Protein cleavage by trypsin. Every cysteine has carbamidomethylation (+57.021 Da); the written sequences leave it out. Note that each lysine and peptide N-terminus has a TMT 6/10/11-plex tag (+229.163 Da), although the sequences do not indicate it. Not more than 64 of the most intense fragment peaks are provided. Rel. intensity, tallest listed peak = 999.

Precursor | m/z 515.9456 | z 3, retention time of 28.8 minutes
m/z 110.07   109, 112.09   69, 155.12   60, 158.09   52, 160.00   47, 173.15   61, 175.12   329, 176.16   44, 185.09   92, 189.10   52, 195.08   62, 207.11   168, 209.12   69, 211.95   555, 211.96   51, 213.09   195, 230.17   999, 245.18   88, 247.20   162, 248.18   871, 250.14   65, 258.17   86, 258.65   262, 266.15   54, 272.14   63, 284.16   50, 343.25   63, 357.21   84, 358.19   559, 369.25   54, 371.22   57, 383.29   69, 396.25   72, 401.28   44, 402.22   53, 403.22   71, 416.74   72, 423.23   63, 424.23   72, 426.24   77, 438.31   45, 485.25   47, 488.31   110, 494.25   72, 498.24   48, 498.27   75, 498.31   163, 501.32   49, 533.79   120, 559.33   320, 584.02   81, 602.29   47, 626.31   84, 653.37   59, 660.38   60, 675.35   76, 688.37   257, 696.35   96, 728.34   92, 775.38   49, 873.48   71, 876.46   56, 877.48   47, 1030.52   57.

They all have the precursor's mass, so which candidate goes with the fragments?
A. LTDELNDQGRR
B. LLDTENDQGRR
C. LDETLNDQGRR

The answer is A, LTDELNDQGRR. In terms of matched b and y ions, the counts are 8 for A, 5 for B and 6 for C.

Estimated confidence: very high
Explained peaks: imm(R-17) 112.09 | y1-17 158.09 | y1 175.12 | intact tag 230.17 | y4-17^2 250.14 | y4^2 258.65 | b1 343.25 | y3-17 371.22 | y8-18^2 485.25 | y8^2 494.25 | b3 559.33 | y10^2 602.29 | a4 660.38 | b4 688.37 | y6-17 728.34 | b7 1030.52